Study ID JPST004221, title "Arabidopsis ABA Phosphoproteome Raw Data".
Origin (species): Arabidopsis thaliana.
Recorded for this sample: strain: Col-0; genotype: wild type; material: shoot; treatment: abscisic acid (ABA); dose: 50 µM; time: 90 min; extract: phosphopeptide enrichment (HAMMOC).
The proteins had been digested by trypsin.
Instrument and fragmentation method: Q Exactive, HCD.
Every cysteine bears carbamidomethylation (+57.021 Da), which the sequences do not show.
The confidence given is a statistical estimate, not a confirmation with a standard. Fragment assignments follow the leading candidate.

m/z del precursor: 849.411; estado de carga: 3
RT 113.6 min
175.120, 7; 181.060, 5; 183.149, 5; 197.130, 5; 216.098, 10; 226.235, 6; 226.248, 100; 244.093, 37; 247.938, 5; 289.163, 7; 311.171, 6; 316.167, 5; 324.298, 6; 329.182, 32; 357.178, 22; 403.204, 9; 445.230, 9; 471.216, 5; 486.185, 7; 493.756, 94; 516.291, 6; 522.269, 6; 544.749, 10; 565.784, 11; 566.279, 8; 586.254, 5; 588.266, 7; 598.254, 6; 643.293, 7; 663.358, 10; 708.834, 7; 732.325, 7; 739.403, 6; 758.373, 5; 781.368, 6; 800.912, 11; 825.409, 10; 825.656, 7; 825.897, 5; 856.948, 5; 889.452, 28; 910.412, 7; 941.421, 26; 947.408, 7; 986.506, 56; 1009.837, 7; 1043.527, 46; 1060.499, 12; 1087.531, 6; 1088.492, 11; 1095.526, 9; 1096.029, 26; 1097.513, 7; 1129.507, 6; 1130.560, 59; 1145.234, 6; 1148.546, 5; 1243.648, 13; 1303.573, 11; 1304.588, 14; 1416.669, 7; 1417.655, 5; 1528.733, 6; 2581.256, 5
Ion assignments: 493.756 [y8++], 1130.560 [y10], 986.506 [y8], 1043.527 [y9], 244.093 [b3], 329.182 [a4], 889.452 [y7], 941.421 [b10], 357.178 [b4], 1243.648 [y11], 1060.499 [a11], 1088.492 [b11], 1303.573 [b13], 565.784 [y10++], 663.358 [y5], 216.098 [a3], 403.204 [y3], 445.230 [y7++], 1095.526 [y20++], 175.120 [y1], 289.163 [y2], 486.185 [internal PSADD], 1416.669 [b14], 516.291 [y4], 522.269 [y9++]
Likeliest peptide: N[Deamidated]AGLPSADDVFSQISGPPEFLNNR
P(correct): 95%
Also possible: none close
Chemical formula: C111H168N30O39 | Explained intensity: 60% | Bonds covered: 14 of 23 | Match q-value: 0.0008 | Neutral mass: 2545.211 Da | Order taken from the database: N1-G3, P5-V10, S12-Q13, P18-E19